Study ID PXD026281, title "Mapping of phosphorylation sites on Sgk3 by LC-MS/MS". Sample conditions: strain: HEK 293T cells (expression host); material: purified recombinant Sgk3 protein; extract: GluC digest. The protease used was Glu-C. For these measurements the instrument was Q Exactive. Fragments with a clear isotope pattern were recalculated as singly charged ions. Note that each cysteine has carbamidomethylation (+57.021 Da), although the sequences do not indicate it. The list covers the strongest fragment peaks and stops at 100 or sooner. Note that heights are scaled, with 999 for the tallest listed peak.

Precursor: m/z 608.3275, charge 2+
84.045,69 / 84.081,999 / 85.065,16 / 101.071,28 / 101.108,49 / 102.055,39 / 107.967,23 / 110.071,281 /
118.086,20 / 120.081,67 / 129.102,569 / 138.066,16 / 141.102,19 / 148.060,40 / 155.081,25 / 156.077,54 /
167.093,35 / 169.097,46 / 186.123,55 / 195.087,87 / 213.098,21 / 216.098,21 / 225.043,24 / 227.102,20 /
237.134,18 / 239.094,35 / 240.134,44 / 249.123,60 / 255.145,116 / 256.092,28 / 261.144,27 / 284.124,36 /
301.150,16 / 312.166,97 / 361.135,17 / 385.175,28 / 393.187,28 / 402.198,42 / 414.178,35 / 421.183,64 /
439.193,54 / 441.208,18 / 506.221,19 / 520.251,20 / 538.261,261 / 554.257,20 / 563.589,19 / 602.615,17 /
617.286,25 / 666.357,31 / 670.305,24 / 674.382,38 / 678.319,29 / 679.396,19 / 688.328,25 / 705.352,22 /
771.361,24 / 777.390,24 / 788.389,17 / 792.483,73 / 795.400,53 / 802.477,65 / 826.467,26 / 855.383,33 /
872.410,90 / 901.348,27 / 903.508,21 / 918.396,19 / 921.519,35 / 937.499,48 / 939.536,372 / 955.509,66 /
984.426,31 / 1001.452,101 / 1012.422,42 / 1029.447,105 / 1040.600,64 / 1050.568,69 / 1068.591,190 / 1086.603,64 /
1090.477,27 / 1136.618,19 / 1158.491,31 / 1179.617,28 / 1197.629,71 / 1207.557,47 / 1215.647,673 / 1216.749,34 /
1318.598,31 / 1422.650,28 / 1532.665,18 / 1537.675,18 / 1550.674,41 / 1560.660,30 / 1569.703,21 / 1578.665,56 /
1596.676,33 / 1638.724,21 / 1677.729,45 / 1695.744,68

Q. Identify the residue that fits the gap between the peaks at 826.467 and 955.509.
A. A difference of 129.042 is observed; it matches glutamate (E), residue mass 129.043.

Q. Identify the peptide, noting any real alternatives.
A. FEHKRKELE
Estimated probability: 99%
Close rivals: none

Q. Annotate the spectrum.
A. 84.045 immonium E-H2O | 84.081 immonium K-NH3 | 101.108 immonium K | 102.055 immonium E | 110.071 immonium H | 120.081 immonium F | 148.060 y1 | 249.123 a2 | 261.144 y2 | 414.178 b3 | 674.382 y5 | 802.477 y6 | 826.467 b6 | 921.519 y7-H2O | 937.499 b7-H2O | 939.536 y7 | 955.509 b7 | 1040.600 a8 | 1068.591 b8 | 1215.647 parent

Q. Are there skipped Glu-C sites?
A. Yes, 2; the enzyme did not cut after E2 and E7.

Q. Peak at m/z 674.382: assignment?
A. It is y5 at m/z 674.382: the last 5 residues (RKELE), charge 1+.